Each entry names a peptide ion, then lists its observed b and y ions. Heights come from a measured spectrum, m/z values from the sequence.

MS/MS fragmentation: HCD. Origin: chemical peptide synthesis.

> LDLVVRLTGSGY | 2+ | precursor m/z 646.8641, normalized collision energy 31
182.081; 48 y1,
229.118; 50 b2,
239.103; 48 y2,
326.135; 9 y3,
342.202; 53 b3,
383.156; 8 y4,
441.271; 12 b4,
484.204; 6 y5,
532.809; 1 y10++,
540.339; 1 b5,
597.288; 3 y6,
696.440; 13 b6,
753.389; 32 y7,
809.524; 10 b7,
852.457; 100 y8,
910.572; 22 b8,
951.526; 50 y9,
967.594; 11 b9,
1054.625; 16 b10,
1064.610; 34 y10,
1111.647; 17 b11,
1179.637; 20 y11

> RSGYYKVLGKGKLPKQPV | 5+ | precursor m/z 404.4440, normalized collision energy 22
118.086; 25 y1,
215.139; 54 y2,
244.140; 4 b2,
284.676; 26 y5++,
301.162; 48 b3,
332.218; 4 y9+++,
341.218; 5 y6++,
343.198; 3 y3,
351.226; 4 y10+++,
384.889; 4 b10+++,
388.920; 3 y11+++,
421.943; 5 y12+++,
427.730; 32 b7++,
433.777; 10 y8++,
446.594; 31 b12+++,
464.225; 39 b4,
464.641; 16 y13+++,
471.293; 6 y4,
484.289; 30 b13+++,
512.782; 6 b9++,
516.640; 6 b14+++,
518.996; 33 y14+++,
526.335; 8 y10++,
559.338; 100 b15+++,
568.345; 23 y5,
576.830; 9 b10++,
582.877; 5 y11++,
602.025; 18 b16+++,
627.289; 16 b5,
632.411; 7 y12++,
669.388; 5 b12++,
725.930; 3 b13++,
755.383; 7 b6

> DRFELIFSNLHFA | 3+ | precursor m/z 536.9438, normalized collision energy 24
237.123; 2 y2,
274.627; 2 b4++,
331.169; 5 b5++,
344.674; 7 y6++,
374.182; 8 y3,
387.711; 11 b6++,
418.208; 50 y7++,
419.204; 2 b3,
461.245; 8 b7++,
474.751; 5 y8++,
487.266; 7 y4,
504.761; 3 b8++,
548.246; 15 b4,
601.309; 14 y5,
661.330; 100 b5,
686.854; 1 b11++,
688.341; 48 y6,
774.414; 64 b6,
835.410; 59 y7,
921.483; 6 b7,
948.494; 3 y8

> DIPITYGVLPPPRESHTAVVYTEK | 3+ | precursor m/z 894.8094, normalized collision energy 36
147.113; 14 y1,
229.118; 14 b2,
276.155; 10 y2,
326.171; 18 b3,
377.203; 26 y3,
439.255; 2 b4,
540.266; 34 y4,
639.335; 17 y5,
703.366; 3 b6,
710.365; 2 y12++,
738.403; 5 y6,
760.388; 3 b7,
774.925; 5 b14++,
807.418; 13 y14++,
809.440; 4 y7,
855.944; 100 y15++,
859.456; 6 b8,
910.488; 2 y8,
912.486; 29 y16++,
962.020; 6 y17++,
990.531; 29 y18++,
1072.063; 16 y19++,
1122.587; 25 y20++,
1179.129; 4 y21++,
1227.655; 4 y22++

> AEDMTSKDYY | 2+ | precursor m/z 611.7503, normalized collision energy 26
182.081; 68 y1,
201.087; 76 b2,
316.114; 74 b3,
345.145; 10 y2,
439.682; 3 b8++,
447.154; 6 b4,
454.197; 2 y7++,
460.171; 2 y3,
548.202; 6 b5,
588.266; 15 y4,
635.234; 2 b6,
675.298; 41 y5,
763.329; 2 b7,
776.346; 72 y6,
878.356; 36 b8,
907.387; 31 y7,
1022.414; 100 y8,
1041.419; 51 b9,
1151.456; 4 y9

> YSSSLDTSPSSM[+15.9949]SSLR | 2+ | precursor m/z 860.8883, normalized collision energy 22
175.119; 4 y1,
251.103; 3 b2,
338.135; 1 b3,
375.235; 2 y3,
425.167; 3 b4,
462.267; 5 y4,
538.251; 10 b5,
609.302; 2 y5,
648.809; 3 y12++,
653.278; 16 b6,
692.325; 5 y13++,
696.334; 5 y6,
735.841; 17 y14++,
754.325; 11 b7,
779.357; 5 y15++,
783.367; 4 y7,
841.357; 19 b8,
880.419; 100 y8,
967.451; 47 y9,
1025.442; 1 b10,
1068.499; 32 y10,
1183.526; 50 y11,
1296.610; 10 y12,
1383.642; 6 y13,
1470.674; 3 y14,
1546.658; 1 b15